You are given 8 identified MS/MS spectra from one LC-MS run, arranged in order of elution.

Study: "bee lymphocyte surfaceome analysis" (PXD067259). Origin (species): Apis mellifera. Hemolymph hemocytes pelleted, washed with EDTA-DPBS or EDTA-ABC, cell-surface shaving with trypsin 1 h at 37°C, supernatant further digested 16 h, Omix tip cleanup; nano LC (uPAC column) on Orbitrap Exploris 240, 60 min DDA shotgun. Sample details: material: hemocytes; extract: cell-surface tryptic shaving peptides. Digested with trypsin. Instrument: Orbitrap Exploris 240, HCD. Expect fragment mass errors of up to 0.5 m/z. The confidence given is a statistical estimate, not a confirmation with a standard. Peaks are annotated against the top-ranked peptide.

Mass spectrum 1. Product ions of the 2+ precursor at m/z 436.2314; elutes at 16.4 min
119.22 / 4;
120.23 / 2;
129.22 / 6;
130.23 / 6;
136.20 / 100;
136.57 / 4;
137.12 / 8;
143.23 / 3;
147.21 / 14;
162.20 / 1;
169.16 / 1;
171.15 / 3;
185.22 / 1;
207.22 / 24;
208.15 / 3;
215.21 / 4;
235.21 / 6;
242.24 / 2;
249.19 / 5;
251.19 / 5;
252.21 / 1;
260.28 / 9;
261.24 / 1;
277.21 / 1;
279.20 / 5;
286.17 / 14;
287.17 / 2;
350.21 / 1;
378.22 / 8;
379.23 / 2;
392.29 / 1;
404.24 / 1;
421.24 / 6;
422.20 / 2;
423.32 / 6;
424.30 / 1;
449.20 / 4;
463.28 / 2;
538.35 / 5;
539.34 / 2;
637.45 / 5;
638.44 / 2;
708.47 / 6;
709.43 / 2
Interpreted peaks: y1+ +K (147.21); y2+ +I (260.28); y3+ +Y (423.32); y4+ +D (538.35); y5+ +V (637.45); y6+ +A (708.47); b2+ +YA (235.21); b4+ +VD (449.20); y1-H2O+ (129.22); a2+ (207.22); a4+ (421.24); y3+ M+1 (424.30); y4+ M+1 (539.34); y5+ M+1 (638.44); y6+ M+1 (709.43)
Proposed sequence: YAVDYIK
Posterior probability: 99%
Molecular formula: C42H62N8O12 | Precursor error: -0.5 ppm | Bond coverage: 6 of 6 | Protein match: Protein disulfide-isomerase (LOC409911, A0A7M7TFL1)

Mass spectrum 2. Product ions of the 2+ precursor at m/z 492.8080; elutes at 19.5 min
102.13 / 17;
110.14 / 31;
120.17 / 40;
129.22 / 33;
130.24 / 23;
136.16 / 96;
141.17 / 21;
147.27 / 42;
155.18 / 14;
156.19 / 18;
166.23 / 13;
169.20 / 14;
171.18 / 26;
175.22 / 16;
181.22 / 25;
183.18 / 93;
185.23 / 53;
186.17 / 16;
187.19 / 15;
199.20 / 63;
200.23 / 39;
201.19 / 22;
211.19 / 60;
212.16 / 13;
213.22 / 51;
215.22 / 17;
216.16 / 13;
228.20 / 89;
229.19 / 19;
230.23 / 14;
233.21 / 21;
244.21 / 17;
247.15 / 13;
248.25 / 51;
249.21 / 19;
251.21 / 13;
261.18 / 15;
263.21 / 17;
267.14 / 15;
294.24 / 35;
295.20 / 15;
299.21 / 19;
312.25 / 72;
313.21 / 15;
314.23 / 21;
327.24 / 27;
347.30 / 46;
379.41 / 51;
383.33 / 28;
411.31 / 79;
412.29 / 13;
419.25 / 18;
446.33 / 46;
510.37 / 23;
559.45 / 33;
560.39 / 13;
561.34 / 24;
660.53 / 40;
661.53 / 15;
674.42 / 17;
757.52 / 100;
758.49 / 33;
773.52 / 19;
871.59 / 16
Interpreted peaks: y1+ +K (147.27); y2+ +T (248.25); y3+ +V (347.30); y4+ +V (446.33); y5+ +I (559.45); y6+ +T (660.53); y7+ +P (757.52); y7++ (379.41); y8+ +N (871.59); b2+ +IN (228.20); y1-H2O+ (129.22); b2-NH3+ (211.19); y5+ M+1 (560.39); y6+ M+1 (661.53); y7+ M+1 (758.49)
Proposed sequence: INPTIVVTK
Posterior probability: 99%
Molecular formula: C45H81N11O13 | Precursor error: -0.1 ppm | Bond coverage: 8 of 8 | Protein match: Multifunctional fusion protein (LOC551113, A0A7M7GYT3)

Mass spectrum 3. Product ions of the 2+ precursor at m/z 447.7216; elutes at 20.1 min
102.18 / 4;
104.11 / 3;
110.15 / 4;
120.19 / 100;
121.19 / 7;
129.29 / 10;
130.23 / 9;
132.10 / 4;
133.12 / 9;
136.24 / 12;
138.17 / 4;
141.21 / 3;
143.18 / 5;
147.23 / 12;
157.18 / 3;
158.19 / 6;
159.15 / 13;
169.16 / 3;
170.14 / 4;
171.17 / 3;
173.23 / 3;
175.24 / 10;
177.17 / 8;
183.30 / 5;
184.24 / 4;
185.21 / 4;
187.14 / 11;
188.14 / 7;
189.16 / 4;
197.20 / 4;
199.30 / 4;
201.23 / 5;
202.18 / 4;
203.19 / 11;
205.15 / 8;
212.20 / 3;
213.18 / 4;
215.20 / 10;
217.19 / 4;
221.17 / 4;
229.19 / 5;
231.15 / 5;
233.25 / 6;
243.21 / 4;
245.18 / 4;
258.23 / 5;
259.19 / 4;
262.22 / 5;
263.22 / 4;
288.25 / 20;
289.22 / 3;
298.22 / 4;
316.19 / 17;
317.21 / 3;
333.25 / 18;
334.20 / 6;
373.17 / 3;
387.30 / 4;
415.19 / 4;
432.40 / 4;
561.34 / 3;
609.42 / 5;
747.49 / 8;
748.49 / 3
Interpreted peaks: y1+ +K (147.23); y2+ +W (333.25); y3+ +V (432.40); y4+ +E (561.34); y6+ +GE (747.49); b2+ +FG (205.15); b3+ +E (334.20); b2-H2O+ (187.14); a2+ (177.17); b3-H2O+ or y2-NH3+ (316.19); imm. W (159.15)
Proposed sequence: FGEEVWK
Posterior probability: 99%
Molecular formula: C43H59N9O12 | Precursor error: +0.4 ppm | Bond coverage: 6 of 6 | Protein match: Calreticulin (409165, A0A7M7GLV6)

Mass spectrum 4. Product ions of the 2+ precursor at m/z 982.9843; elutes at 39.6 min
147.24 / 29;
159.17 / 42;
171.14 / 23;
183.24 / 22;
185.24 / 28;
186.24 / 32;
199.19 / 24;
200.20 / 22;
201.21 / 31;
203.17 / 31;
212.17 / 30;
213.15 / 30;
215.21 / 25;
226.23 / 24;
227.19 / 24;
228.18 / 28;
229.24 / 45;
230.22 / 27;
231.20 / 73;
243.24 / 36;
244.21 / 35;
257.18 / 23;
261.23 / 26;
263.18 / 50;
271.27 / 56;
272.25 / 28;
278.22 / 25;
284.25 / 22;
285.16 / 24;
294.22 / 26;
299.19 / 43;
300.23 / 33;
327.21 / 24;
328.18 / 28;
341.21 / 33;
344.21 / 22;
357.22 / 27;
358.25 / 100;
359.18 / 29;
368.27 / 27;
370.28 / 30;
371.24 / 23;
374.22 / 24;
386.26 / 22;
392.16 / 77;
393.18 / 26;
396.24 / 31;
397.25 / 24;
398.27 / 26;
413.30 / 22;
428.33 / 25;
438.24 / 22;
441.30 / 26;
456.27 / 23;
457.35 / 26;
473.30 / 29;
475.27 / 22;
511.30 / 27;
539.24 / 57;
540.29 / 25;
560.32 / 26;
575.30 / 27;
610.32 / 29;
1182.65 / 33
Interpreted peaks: y1+ +K (147.24); y2+ +N (261.23); y3+ +P (358.25); y4+ +D (473.30); y5+ +S (560.32); y11+ (1182.65); b3+ +AGG (186.24); b4+ +I (299.19); b5+ +V (398.27); y2-H2O+ (243.24); y4-NH3+ (456.27); a4+ (271.27); a5+ (370.28); y3+ M+1 (359.18)
Proposed sequence: AGGIVEAAISYTGDVSDPNK via the M+1 peak
Posterior probability: 90%
Molecular formula: C84H134N22O32 | Bond coverage: 9 of 19 | Protein match: Pyruvate carboxylase (412876, A0A7M7H120)

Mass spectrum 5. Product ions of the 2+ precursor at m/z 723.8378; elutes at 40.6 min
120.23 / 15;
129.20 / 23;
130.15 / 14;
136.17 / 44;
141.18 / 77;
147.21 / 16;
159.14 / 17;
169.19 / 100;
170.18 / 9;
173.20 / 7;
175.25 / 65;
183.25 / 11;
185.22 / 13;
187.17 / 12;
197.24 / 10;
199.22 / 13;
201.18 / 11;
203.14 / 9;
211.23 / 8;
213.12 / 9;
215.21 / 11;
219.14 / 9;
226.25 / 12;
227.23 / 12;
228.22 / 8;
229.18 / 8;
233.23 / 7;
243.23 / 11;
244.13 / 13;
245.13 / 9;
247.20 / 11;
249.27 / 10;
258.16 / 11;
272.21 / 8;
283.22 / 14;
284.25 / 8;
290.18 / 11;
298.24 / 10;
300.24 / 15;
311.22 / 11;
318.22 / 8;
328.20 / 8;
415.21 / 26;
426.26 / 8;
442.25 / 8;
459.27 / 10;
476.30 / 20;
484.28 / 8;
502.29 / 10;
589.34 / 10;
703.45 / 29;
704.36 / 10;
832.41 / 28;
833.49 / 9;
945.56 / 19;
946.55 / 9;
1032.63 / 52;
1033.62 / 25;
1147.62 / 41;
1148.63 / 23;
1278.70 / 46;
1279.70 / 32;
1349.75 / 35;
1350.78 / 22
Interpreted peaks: y1+ +R (175.25); y2+ +D (290.18); y3+ +W (476.30); y4+ +I (589.34); y5+ +N (703.45); y6+ +E (832.41); y7+ +L (945.56); y8+ +S (1032.63); y9+ +D (1147.62); y10+ +M (1278.70); y11+ +A (1349.75); b2+ +PA (169.19); b3+ +M (300.24); b4+ +D (415.21); b5+ +S (502.29); y3-NH3+ (459.27); b5-H2O+ (484.28); a2+ (141.18); imm. W (159.14); y5+ M+1 (704.36); y6+ M+1 (833.49); y7+ M+1 (946.55); y8+ M+1 (1033.62); y9+ M+1 (1148.63); y10+ M+1 (1279.70); y11+ M+1 (1350.78)
Proposed sequence: PAMDSLENIWDR
Posterior probability: 99%
Molecular formula: C62H95N17O21S | Precursor error: +0.1 ppm | Bond coverage: 11 of 11 | Protein match: Holocytochrome c-type synthase (408968, A0A7M7LRM9)

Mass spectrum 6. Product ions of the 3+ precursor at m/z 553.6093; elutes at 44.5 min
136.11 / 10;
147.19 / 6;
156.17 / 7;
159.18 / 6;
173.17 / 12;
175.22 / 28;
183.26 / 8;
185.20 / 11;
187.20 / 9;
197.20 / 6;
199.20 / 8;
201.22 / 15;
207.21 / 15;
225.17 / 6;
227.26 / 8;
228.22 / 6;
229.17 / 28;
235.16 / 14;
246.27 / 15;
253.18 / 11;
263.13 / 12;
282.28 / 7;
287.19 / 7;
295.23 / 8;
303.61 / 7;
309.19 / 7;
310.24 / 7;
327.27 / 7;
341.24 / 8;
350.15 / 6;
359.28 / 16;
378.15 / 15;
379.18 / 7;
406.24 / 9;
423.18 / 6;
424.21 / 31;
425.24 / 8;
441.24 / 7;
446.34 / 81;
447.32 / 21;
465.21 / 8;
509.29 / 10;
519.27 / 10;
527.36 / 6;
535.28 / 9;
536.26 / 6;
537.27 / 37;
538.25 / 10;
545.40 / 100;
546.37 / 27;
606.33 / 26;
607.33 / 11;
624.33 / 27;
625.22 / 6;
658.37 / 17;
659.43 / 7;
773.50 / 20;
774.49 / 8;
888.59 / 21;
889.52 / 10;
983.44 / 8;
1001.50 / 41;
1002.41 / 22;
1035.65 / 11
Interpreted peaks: y1+ +R (175.22); y2+ +A (246.27); y3+ +I (359.28); y4+ +S (446.34); y5+ +V (545.40); y6+ +I (658.37); y7+ +D (773.50); y8+ +D (888.59); y9+ +F (1035.65); b2+ +HN(deam) (253.18); b4+ +GN (424.21); b5+ +L (537.27); b6+ +S (624.33); b9+ +FDD (1001.50); y2-NH3+ (229.17); y3-H2O+ (341.24); y5-H2O+ (527.36); b2-H2O+ (235.16); b4-H2O+ (406.24); b5-H2O+ (519.27); b6-H2O+ (606.33); b9-H2O+ (983.44); a2+ (225.17); a3+ (282.28); a5+ or y9-H2O++ (509.29); b4+ M+1 (425.24); y4+ M+1 (447.32); b5+ M+1 (538.25); y5+ M+1 (546.37); b6+ M+1 (625.22); y6+ M+1 (659.43); y7+ M+1 (774.49); y8+ M+1 (889.52); b9+ M+1 (1002.41)
Proposed sequence: HN(deam)GNLSFDDIVSIAR
Posterior probability: 85%
Alternatives: HNGN(deam)LSFDDIVSIAR - 10%
Too few site-determining ions to place the modification firmly.
Molecular formula: C71H111N21O25 | Precursor error: +0.0 ppm | Bond coverage: 12 of 14 | Protein match: Large ribosomal subunit protein uL11 (550715, A0A7M7H5N4)

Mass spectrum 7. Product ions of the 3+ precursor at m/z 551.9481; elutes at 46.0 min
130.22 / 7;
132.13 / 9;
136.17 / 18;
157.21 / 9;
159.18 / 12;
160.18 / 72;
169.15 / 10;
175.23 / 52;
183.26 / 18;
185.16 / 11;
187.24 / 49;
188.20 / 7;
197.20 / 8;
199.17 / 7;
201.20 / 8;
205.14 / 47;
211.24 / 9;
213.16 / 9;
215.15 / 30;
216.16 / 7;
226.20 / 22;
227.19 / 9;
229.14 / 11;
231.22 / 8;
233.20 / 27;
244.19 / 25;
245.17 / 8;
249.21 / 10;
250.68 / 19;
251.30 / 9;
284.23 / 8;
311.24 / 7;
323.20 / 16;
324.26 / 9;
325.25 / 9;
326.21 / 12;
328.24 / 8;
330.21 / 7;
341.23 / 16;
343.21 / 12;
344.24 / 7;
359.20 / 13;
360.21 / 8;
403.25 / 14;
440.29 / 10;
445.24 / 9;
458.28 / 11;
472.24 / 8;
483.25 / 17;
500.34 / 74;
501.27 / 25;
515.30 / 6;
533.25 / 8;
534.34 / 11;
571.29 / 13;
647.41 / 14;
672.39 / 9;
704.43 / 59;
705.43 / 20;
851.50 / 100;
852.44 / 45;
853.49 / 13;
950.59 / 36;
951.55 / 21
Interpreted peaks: y1+ +R (175.23); y3+ +LD (403.25); y4+ +P (500.34); y4++ (250.68); y5+ +F (647.41); y7+ +FG (851.50); y8+ +V (950.59); b2+ +MT (233.20); b4++ +LD (231.22); y1-H2O+ (157.21); b2-H2O+ (215.15); b3-H2O+ (328.24); a2+ (205.14); y6+ or b6+ (704.43); y4+ M+1 (501.27); y7+ M+1 (852.44); y8+ M+1 (951.55)
Proposed sequence: MTLDDKVFGFPLDR
Posterior probability: 99%
Molecular formula: C75H116N18O22S | Precursor error: -0.5 ppm | Bond coverage: 8 of 13 | Protein match: Hexamerin 70c (Hex70c, A0A8U1C2Y4)

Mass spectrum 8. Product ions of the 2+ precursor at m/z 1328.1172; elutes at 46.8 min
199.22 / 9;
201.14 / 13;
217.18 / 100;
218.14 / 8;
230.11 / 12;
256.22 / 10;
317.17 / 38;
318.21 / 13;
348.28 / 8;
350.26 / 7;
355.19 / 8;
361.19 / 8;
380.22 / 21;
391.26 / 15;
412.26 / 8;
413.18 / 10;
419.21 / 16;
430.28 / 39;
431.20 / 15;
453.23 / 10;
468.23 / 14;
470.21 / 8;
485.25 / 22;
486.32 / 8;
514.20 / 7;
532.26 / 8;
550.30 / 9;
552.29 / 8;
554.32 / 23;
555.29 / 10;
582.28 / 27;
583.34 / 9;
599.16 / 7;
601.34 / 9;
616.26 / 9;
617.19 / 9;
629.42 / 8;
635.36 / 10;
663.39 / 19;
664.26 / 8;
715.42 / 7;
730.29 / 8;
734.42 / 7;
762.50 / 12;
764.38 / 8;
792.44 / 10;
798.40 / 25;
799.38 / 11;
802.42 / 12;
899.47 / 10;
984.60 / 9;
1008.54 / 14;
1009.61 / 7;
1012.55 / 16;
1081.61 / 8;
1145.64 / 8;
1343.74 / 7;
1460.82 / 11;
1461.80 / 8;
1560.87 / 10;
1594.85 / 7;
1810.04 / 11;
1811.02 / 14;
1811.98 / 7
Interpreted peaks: y2+ +PT (217.18); y3+ +Y (380.22); y7+ (798.40); y9+ +PI (1008.54); y10+ +H (1145.64); y13+ +SLD (1460.82); y16+ +SYV (1810.04); b2+ +LS (201.14); b4+ +ND (430.28); y2-H2O+ (199.22); y5-H2O+ (582.28); b4-H2O+ (412.26); b4-NH3+ (413.18); b6-NH3+ (601.34); b7-NH3+ (730.29); b4+ M+1 (431.20); y5-H2O+ M+1 (583.34); y7+ M+1 (799.38); y9+ M+1 (1009.61); y13+ M+1 (1461.80); y16+ M+1 (1811.02)
Proposed sequence: LSNDMGEVSYVSLDHPIPTGYYPT
Posterior probability: 90%
Molecular formula: C119H175N27O40S | Precursor error: -0.4 ppm | Bond coverage: 9 of 23 | Protein match: Hexamerin 70b (Hex70b, Q6J4Q1)